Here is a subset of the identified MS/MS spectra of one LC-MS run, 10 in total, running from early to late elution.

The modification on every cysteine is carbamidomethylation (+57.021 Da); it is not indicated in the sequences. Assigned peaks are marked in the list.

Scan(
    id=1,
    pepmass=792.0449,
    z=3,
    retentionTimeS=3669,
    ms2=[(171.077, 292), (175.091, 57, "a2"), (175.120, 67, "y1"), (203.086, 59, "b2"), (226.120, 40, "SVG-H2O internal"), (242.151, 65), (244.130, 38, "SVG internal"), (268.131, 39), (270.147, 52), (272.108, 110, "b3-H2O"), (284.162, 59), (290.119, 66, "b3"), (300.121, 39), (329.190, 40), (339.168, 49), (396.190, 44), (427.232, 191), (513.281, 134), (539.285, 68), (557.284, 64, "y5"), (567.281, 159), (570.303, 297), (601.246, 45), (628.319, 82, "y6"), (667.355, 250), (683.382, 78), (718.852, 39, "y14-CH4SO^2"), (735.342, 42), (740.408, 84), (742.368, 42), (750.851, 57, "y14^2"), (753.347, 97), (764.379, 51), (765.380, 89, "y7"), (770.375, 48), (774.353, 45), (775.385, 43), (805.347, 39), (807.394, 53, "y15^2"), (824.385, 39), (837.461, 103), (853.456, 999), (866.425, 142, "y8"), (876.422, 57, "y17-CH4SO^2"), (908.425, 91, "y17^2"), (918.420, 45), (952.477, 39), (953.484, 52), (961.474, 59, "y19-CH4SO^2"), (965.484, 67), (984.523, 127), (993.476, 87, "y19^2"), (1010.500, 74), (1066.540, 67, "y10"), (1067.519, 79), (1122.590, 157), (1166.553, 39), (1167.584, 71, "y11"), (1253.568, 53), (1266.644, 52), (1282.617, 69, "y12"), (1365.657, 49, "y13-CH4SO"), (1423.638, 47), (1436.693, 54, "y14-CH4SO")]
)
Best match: MASVGLSDIAM(+15.99)DTTVTHATSHGR 99%
Bonds covered: 14 of 22
Protein match: Basement membrane-specific heparan sulfate proteoglycan core protein (HSPG2, P98160)
Protein positions: 702-724
Species: Homo sapiens
Order taken from the database: M1-A2, G5-L6, S7-D8, A10-M11, T14-V15, T19-G22

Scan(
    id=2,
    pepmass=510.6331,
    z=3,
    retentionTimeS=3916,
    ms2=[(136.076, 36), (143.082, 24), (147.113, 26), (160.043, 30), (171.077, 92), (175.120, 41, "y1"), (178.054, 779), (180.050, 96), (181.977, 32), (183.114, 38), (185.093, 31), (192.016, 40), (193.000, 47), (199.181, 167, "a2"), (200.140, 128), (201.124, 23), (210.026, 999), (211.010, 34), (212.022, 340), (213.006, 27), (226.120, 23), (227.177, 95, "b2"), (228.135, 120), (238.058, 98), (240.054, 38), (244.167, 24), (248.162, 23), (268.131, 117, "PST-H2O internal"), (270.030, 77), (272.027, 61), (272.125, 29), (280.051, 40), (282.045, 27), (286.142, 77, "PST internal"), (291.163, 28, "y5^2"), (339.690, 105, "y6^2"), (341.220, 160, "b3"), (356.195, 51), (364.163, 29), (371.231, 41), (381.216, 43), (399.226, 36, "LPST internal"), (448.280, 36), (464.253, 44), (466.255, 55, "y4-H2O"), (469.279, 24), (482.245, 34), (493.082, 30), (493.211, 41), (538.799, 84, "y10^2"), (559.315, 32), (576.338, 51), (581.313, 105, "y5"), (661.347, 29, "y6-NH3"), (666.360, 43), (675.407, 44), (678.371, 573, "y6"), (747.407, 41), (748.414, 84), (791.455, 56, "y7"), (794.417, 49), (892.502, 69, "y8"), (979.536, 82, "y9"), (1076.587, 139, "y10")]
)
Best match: ILNLPSTLPPHTAR 99%
Bonds covered: 9 of 13
Protein match: Matrix metalloproteinase-19 (MMP19, Q99542)
Protein positions: 113-126
Species: Homo sapiens
Order taken from the database: P10-A13

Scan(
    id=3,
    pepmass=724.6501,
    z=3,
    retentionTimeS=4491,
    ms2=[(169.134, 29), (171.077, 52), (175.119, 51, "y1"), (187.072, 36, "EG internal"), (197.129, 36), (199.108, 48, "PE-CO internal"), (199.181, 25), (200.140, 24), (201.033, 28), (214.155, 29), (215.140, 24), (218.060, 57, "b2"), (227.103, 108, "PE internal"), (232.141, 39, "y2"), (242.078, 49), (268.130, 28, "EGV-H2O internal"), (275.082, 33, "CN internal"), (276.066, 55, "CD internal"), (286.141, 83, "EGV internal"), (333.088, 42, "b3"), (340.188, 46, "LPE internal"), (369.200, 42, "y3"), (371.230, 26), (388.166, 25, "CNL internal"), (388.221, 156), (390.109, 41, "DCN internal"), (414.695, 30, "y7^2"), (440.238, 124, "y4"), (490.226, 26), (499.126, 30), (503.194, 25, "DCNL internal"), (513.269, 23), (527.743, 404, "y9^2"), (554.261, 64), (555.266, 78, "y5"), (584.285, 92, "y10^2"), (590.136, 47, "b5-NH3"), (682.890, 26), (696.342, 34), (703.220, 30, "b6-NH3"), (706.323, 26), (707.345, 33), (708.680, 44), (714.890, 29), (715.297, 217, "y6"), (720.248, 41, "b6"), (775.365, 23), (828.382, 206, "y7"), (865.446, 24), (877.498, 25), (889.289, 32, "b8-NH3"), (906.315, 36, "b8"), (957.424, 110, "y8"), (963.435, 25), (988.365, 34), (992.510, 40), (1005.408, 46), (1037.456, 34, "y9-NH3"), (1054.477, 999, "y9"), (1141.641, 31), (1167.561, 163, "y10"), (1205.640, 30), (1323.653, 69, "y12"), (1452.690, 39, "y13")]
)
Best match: GCDCNLEGVLPEICDAHGR 99%
Bonds covered: 15 of 18
Protein match: Laminin subunit alpha-3 (LAMA3, Q16787)
Protein positions: 490-508
Species: Homo sapiens
Order taken from the database: G1-C2, C4-L6

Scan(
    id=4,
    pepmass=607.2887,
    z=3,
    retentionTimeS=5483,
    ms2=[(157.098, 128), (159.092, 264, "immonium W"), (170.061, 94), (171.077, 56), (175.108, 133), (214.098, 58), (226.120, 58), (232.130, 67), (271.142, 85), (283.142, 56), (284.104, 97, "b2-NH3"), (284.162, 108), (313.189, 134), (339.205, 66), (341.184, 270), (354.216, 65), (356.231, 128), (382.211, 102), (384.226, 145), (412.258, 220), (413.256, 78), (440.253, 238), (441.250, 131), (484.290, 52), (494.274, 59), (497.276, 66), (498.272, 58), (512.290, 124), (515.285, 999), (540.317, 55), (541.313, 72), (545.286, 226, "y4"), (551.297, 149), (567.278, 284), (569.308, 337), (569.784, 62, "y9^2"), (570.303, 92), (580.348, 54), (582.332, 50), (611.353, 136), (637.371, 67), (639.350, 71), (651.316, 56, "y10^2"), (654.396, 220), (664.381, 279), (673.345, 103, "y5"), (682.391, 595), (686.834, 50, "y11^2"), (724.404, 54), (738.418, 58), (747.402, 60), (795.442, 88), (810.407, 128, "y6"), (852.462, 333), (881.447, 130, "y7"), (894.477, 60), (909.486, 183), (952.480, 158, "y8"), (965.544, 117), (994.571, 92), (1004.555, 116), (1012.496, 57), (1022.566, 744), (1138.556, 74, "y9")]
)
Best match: WNFAYWAAHQPWSR 90%
Bonds covered: 8 of 13
Protein match: Bone marrow proteoglycan (PRG2, P13727)
Protein positions: 180-193
Species: Homo sapiens
Order taken from the database: W1-F3, P11-R14

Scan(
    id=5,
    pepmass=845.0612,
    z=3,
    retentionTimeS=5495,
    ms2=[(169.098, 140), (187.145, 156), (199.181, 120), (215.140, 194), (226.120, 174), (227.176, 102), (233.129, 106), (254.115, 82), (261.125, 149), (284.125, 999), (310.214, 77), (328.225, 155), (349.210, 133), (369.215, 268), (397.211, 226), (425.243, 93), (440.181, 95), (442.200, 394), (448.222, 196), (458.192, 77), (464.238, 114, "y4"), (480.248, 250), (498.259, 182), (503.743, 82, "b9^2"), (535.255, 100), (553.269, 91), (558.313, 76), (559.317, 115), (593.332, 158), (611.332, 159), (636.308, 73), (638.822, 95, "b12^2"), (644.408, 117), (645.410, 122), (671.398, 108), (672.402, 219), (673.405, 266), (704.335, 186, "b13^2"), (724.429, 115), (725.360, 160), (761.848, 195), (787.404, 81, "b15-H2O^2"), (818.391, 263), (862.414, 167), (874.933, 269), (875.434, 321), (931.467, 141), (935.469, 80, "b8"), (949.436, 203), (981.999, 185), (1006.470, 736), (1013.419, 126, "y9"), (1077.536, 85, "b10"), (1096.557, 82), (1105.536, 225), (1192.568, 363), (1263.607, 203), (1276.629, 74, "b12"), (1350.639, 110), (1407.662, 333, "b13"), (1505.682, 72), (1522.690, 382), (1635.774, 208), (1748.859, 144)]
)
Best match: DQLEAHIQAAQAMLAM(+15.99)DTDETSK 90%
Bonds covered: 7 of 22
Protein match: Laminin subunit alpha-5 (LAMA5, O15230)
Protein positions: 2605-2627
Species: Homo sapiens
Order taken from the database: D1-Q8, Q11-A12, A15-D19, E20-K23

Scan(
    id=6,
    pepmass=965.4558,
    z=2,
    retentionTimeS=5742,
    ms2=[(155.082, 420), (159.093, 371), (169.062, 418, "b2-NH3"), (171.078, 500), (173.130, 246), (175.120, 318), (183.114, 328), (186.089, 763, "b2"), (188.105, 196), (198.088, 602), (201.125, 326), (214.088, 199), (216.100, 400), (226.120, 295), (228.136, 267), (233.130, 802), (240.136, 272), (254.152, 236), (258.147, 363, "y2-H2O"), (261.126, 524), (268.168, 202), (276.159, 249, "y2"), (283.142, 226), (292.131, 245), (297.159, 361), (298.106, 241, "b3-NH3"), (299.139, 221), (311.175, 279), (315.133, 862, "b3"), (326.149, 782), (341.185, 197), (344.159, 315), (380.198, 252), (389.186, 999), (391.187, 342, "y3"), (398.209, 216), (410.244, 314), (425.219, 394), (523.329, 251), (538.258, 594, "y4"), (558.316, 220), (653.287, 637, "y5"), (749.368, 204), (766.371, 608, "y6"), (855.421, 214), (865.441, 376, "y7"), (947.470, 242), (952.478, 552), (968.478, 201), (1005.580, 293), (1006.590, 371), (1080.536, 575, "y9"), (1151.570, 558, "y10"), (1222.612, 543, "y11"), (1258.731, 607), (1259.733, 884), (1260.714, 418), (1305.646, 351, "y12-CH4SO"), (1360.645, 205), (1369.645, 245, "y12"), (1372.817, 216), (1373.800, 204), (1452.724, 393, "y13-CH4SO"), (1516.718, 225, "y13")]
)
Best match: GQEVFM(+15.99)AASQVLDFDEK 99%
Bonds covered: 13 of 16
Protein match: Growth/differentiation factor 10 (GDF10, P55107)
Protein positions: 344-360
Species: Homo sapiens
Order taken from the database: G1-Q2, S9-Q10, E16-K17

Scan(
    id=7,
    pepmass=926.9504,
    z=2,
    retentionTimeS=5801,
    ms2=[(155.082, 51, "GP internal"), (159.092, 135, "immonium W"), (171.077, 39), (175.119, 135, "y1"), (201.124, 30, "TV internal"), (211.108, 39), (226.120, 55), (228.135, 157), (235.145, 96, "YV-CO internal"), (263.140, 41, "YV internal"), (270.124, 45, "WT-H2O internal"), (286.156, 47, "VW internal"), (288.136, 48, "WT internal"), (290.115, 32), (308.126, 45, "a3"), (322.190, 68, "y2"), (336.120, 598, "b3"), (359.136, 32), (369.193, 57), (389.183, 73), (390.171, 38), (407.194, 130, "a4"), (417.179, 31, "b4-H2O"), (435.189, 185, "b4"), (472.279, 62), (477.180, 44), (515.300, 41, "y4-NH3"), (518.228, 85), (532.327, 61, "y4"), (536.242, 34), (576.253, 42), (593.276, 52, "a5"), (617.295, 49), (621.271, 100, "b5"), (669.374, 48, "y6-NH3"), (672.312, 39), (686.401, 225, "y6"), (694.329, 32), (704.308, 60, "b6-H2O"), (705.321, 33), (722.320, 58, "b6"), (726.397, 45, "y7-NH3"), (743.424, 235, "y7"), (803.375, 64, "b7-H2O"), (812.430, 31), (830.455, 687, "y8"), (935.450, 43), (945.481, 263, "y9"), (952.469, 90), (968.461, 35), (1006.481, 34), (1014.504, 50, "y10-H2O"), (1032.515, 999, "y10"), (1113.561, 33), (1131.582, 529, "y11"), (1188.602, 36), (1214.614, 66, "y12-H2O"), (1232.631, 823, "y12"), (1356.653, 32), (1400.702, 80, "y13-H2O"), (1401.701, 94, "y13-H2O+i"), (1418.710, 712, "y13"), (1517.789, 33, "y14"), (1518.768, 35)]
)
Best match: GDYVWTVSDSGPGPLFR 99%
Bonds covered: 12 of 16
Protein match: Matrix metalloproteinase-19 (MMP19, Q99542)
Protein positions: 309-325
Species: Homo sapiens
Order taken from the database: G1-Y3, P12-G13, P14-L15

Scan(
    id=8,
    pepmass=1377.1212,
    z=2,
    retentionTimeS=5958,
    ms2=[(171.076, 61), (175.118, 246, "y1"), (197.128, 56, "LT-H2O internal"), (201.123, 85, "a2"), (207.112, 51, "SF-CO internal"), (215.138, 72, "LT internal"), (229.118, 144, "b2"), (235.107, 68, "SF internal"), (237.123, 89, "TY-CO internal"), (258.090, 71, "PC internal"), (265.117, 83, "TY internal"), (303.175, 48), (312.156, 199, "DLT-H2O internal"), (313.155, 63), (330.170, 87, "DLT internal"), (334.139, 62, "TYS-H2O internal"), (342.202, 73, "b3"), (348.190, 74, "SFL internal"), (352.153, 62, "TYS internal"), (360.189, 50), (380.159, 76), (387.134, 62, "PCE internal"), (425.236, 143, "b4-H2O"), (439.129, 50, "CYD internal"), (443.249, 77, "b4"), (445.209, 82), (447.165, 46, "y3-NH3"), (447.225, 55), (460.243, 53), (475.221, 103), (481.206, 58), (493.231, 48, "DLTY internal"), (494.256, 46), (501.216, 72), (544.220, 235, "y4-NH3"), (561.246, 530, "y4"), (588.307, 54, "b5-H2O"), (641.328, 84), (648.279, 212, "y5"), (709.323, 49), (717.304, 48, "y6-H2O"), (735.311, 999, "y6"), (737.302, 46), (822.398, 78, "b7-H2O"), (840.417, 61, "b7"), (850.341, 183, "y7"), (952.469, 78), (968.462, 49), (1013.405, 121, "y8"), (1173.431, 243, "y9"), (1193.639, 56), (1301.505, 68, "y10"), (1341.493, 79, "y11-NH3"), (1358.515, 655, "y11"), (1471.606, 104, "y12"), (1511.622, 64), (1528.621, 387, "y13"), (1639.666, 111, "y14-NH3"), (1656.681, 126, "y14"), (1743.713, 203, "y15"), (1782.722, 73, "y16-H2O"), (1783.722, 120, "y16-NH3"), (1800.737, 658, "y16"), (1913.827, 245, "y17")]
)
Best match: LDLTYSFLGSQGIGQCYDSSPCER 99%
Bonds covered: 18 of 23
Protein match: Basement membrane-specific heparan sulfate proteoglycan core protein (HSPG2, P98160)
Protein positions: 4087-4110
Species: Homo sapiens
Order taken from the database: L1-D2, Y5-F7, P21-E23

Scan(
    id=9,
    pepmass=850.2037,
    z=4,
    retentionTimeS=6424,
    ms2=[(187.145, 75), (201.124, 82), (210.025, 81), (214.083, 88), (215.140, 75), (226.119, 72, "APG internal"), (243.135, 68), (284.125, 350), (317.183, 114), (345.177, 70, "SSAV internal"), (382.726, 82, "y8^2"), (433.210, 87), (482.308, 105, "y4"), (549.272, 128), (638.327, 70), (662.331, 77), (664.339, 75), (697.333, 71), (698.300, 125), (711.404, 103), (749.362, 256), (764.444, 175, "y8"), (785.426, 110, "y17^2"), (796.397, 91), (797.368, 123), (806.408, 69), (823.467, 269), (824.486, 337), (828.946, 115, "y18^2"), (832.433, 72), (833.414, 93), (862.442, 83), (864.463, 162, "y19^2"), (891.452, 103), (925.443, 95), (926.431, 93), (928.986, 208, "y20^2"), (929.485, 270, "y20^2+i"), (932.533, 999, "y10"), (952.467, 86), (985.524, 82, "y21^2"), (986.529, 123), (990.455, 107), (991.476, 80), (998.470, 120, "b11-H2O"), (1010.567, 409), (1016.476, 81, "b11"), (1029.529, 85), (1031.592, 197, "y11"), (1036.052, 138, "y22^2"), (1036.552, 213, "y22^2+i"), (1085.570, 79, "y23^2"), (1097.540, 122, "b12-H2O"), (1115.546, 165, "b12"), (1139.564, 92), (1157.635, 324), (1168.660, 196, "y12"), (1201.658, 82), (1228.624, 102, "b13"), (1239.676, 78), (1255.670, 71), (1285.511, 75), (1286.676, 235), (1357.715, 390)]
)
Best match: VMGSSGPLEASVLVTIEASGSSAVHVPAPGGAPPIR 90%
Bonds covered: 14 of 35
Protein match: Basement membrane-specific heparan sulfate proteoglycan core protein (HSPG2, P98160)
Protein positions: 2795-2830
Species: Homo sapiens
Order taken from the database: V1-S11, G20-V24, P27-A28, P29-A32, P33-R36

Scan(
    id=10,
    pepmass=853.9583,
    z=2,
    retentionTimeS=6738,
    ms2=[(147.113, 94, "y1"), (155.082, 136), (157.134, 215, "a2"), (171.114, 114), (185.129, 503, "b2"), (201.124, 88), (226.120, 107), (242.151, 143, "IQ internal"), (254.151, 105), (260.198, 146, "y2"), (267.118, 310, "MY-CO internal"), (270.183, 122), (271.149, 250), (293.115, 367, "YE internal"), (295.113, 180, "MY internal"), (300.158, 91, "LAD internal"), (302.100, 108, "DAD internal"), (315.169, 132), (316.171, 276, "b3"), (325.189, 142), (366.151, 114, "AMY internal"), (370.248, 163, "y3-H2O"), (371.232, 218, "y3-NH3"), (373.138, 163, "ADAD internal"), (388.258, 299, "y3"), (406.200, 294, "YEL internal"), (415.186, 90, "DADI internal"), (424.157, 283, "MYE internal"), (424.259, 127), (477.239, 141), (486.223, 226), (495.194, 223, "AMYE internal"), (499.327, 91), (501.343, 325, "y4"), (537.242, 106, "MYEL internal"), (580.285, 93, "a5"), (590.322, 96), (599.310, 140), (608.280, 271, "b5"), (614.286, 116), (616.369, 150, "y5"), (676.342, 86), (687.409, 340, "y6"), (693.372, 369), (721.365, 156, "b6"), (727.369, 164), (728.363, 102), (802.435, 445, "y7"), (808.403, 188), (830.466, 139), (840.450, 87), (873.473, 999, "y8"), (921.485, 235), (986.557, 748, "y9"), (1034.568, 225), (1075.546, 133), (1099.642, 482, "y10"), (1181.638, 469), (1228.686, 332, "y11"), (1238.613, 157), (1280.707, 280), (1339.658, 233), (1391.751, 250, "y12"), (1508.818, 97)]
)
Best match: IAMYELLADADIQLK 99%
Bonds covered: 13 of 14
Protein match: Laminin subunit alpha-3 (LAMA3, Q16787)
Protein positions: 1009-1023
Species: Homo sapiens
Order taken from the database: I1-A2
Looks chimeric with: KADIVFLLDGSINFR, 2+, precursor 854.48. Ions: 315.169: b3; 693.372: y6; 808.403: y7; 921.485: y8; 1034.568: y9; 1181.638: y10; 1280.707: y11; 1508.818: y13

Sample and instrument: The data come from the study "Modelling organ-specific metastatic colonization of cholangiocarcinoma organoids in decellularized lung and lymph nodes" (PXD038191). The sample derives from Homo sapiens. The digesting enzyme was trypsin. MS/MS on Orbitrap Fusion Lumos, fragmentation by HCD.